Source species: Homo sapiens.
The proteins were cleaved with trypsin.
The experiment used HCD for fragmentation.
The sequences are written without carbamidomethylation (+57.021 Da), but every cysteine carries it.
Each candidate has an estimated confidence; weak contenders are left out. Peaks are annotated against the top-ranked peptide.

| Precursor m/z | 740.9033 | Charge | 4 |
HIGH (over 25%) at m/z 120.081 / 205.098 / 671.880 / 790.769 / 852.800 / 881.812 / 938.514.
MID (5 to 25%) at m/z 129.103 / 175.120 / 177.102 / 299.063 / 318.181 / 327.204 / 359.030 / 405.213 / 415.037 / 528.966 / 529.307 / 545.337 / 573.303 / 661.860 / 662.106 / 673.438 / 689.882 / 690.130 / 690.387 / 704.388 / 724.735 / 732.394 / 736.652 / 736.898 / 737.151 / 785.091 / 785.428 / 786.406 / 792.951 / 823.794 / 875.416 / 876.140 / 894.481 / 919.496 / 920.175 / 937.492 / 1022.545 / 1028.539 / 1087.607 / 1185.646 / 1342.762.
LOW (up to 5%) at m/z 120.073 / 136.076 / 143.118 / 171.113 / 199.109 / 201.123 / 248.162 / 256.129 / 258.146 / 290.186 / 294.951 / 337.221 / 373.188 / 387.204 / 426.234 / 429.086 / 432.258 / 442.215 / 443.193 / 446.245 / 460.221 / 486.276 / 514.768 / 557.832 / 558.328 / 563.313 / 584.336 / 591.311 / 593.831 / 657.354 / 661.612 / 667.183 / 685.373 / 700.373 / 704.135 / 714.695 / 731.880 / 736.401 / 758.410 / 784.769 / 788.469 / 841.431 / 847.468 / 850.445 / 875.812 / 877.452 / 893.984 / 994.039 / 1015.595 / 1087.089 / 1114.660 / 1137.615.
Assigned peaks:
| m/z | ion |
|---|---|
| 790.769 | y21+++ |
| 881.812 | y24+++ |
| 671.880 | y11++ |
| 120.081 | F immonium |
| 938.514 | y26+++ |
| 205.098 | b2+ |
| 852.800 | y23+++ |
| 1022.545 | y18++ |
| 1185.646 | y21++ |
| 1342.762 | y11+ |
| 937.492 | y16++ |
| 690.387 | y25++++ iso2 |
| 736.898 | precursor-NH3++++ iso1 |
| 737.151 | precursor-NH3++++ iso2 |
| 690.130 | y25++++ iso1 |
| 327.204 | int PTK |
| 823.794 | y22+++ |
| 704.388 | y26++++ iso1 |
| 177.102 | a2+ |
| 792.951 | y13++ |
| 528.966 | y13+++ |
| 318.181 | b3+ |
| 736.652 | precursor-NH3++++ |
| 919.496 | y25+++ |
| 673.438 | y5+ |
| 175.120 | y1+ |
| 405.213 | b4+ |
| 1087.607 | b11+ |
| 689.882 | y25++++ |
| 894.481 | y15++ iso1 |
| 724.735 | y19+++ |
| 545.337 | y4+ |
| 573.303 | b6-H2O+ |
| 736.401 | precursor-H2O++++ |
| 1114.660 | y9+ |
| 893.984 | y15++ |
| 337.221 | y5++ |
| 387.204 | b4-H2O+ |
| 171.113 | int GI |
| 1087.089 | b21++ |
| 788.469 | y6+ |
| 1015.595 | y8+ |
| 704.135 | y26++++ |
| 201.123 | int IS |
| 143.118 | int GI-CO |
| 994.039 | y17++ |
| 442.215 | int PMVN |
| 591.311 | b6+ |
| 661.612 | y24++++ |
| 758.410 | y20+++ |
| 557.832 | y9++ |
| 258.146 | int KE |
| 199.109 | int PT |
| 290.186 | a3+ |
| 432.258 | y3+ |
First choice: FGISSVPTKGLSSDNKPMVNLDKLKER
Certainty: 99%
Mods: none
Error: +1.4 ppm
Intensity explained: 74%
Protein match: SAP domain-containing ribonucleoprotein (SARNP, P82979)
Position in protein: 127-153
Species: Homo sapiens
Neutral mass: 2959.584 Da